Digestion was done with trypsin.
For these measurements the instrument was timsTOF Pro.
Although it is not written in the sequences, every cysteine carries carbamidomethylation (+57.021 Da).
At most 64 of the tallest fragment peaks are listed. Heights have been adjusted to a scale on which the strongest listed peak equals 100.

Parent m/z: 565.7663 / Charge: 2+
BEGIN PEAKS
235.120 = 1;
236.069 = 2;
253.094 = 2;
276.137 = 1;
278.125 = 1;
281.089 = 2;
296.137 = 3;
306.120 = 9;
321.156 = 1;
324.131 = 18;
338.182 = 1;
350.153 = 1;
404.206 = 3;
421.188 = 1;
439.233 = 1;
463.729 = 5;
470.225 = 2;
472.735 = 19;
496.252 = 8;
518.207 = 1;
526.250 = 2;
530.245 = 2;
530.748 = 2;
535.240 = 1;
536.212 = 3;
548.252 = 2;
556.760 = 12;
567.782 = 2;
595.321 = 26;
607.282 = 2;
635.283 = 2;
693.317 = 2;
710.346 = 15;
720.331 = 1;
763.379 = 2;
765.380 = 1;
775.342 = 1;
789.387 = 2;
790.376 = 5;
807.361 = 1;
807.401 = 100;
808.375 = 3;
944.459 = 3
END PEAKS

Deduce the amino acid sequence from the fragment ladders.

The precursor ion (m/z 565.7663, charge 2+) has a neutral mass of 1129.518 Da.

y ions, from the C-terminus, starting at water plus a proton (19.018):
y2 338.182: +319.164 = a gap consistent with R + Y
y3 439.233: +101.051 = T
y4 496.252: +57.019 = G
y5 595.321: +99.069 = V
y6 710.346: +115.025 = D
y7 807.401: +97.055 = P
y8 944.459: +137.058 = H
How far from the last y ion to MH+? 186.07 = a gap consistent with W, or A + D, or E + G

In the b series, reading runs from the N-terminus and begins at a proton (1.007):
b? 324.131: +323.124 = a gap consistent with H + W
b? 421.188: +97.057 = P
b? 536.212: +115.024 = D
b? 635.283: +99.071 = V

What the steps support is [186.07]HPDVGT[319.164]; they leave the rest open.

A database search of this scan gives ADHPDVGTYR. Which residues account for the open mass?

Gap 186.07 -> AD (186.064)
Gap 319.164 -> YR (319.164)
Calculated mass 1129.515 Da; observed 1129.518 Da.

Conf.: 99%
Fragment annotation: 338.182 [y2], 439.233 [y3], 496.252 [y4], 595.321 [y5], 710.346 [y6], 807.401 [y7], 404.206 [y7^2], 944.459 [y8], 472.735 [y8^2], 530.245 [y9^2], 324.131 [b3], 421.188 [b4], 536.212 [b5], 635.283 [b6], 321.156 [y2-NH3], 693.317 [y6-NH3], 789.387 [y7-H2O], 790.376 [y7-NH3], 463.729 [y8-H2O^2], 306.120 [b3-H2O], 518.207 [b5-H2O], 775.342 [b8-H2O], 296.137 [a3], 607.282 [a6], 556.760 [precursor-H2O^2], 235.120 [internal HP], 253.094 [internal DH], 470.225 [internal PDVGT], 530.748 [y9^2 iso1]